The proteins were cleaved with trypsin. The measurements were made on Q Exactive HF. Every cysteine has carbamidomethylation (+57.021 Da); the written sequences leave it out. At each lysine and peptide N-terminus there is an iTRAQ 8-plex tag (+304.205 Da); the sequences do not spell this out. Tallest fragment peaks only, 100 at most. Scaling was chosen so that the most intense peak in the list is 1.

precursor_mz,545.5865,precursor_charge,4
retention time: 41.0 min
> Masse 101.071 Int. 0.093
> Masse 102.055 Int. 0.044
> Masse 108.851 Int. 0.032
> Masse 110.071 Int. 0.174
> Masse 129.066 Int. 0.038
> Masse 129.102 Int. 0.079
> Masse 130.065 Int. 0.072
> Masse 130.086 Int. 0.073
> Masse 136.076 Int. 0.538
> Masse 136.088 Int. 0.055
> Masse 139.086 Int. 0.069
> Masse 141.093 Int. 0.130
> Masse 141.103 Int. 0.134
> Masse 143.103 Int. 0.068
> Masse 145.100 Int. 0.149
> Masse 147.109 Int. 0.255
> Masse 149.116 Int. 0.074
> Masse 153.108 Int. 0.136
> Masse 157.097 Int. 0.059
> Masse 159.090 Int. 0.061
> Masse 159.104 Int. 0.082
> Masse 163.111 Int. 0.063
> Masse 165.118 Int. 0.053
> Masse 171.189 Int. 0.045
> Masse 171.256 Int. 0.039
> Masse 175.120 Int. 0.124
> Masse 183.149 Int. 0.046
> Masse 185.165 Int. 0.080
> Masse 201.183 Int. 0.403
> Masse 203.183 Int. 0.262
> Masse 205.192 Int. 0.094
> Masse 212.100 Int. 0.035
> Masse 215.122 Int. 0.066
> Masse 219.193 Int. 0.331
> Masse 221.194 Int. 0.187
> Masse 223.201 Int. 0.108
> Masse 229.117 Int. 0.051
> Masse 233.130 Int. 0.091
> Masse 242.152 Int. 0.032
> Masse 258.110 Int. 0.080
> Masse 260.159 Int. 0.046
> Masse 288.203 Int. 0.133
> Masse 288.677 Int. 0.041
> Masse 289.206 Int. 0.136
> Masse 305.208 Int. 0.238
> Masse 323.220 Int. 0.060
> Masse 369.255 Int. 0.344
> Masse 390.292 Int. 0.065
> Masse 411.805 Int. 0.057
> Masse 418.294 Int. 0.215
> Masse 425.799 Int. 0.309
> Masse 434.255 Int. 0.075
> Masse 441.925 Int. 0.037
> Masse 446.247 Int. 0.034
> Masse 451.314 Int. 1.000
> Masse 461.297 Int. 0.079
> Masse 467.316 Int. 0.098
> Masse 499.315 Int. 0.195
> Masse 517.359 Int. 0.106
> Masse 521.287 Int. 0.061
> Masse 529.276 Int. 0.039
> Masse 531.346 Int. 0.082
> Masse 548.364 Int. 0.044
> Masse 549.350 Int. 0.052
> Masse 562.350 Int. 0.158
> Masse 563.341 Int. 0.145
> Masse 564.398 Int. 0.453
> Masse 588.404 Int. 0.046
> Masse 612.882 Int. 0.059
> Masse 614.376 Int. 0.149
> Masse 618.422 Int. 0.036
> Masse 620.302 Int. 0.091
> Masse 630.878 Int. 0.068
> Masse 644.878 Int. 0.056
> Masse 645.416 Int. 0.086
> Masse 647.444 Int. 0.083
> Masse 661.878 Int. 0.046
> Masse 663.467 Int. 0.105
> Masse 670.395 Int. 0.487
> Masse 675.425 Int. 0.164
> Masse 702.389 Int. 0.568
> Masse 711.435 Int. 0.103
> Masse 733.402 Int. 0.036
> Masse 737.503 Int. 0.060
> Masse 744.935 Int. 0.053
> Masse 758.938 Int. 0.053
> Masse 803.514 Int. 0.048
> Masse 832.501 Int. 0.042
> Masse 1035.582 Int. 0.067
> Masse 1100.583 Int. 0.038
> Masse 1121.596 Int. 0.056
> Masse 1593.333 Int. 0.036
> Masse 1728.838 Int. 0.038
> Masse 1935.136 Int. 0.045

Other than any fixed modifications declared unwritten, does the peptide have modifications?
Yes, it is modified: oxidation on M3.

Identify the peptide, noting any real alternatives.
- KLM[+15.9949]QYDIVIK: almost certain

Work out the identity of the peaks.
451.314	y1
564.398	y2
663.467	y3
737.503	b1
369.255	b1 2+
425.799	b2 2+
499.315	b3 2+
563.341	b4 2+
644.878	b5 2+
702.389	b6 2+
758.938	b7 2+
101.071	immonium Q
136.076	immonium Y
305.208	intact tag

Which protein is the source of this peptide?
Inter-alpha-trypsin inhibitor heavy chain H1 (A0A8C2SJM5), residues 170 to 179; number of other genes with the same peptide: 1.

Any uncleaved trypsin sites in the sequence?
No cut occurred after K1, so the count is 1.

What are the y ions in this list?
y1, y2 and y3.

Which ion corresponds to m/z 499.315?
Peak at m/z 499.315, assigned b3 2+: the first 3 residues (KLM), charge 2+.